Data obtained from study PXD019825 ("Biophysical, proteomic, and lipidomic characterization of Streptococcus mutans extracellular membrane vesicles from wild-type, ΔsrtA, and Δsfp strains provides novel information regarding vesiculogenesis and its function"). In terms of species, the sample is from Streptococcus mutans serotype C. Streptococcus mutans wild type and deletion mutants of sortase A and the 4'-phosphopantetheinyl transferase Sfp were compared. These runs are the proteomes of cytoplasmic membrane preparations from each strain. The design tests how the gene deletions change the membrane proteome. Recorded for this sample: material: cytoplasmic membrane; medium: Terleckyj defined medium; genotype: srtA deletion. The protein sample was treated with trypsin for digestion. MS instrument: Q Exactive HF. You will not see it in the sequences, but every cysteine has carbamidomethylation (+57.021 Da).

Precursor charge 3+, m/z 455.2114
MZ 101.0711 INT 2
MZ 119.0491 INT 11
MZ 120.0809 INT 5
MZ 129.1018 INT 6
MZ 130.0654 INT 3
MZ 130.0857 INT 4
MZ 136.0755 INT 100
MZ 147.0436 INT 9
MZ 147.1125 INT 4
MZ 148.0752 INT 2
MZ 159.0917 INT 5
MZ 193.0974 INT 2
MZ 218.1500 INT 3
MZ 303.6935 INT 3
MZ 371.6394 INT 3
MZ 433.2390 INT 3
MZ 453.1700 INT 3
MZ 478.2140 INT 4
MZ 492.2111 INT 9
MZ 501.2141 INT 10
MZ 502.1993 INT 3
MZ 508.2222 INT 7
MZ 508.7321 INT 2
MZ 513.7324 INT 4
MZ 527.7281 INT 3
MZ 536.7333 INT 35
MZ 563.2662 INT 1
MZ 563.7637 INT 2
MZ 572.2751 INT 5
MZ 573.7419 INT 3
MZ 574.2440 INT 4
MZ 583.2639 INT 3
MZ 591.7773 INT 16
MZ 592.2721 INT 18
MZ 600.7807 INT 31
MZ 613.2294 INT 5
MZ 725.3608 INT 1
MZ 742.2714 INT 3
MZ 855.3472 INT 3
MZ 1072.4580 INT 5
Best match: YGGAFLEELQAK plus a calcium ion in place of two protons (+37.947 Da), site not determined (low, 40%)
Observed mass: 1362.612 Da
Fragment ions:
| m/z | ion |
|---|---|
| 136.08 | Y immonium |
| 600.78 | y11++ |
| 592.27 | y11-NH3++ |
| 591.78 | y11-H2O++ |
| 129.10 | y1-H2O |
| 120.08 | F immonium |
| 572.28 | y10++ |
| 478.21 | b5-H2O |
| 130.09 | y1-NH3 |
| 147.11 | y1 |
| 218.15 | y2 |
| 563.76 | y10-NH3++ |
| 101.07 | Q immonium |
| 193.10 | a2 |
| 563.27 | y10-H2O++ |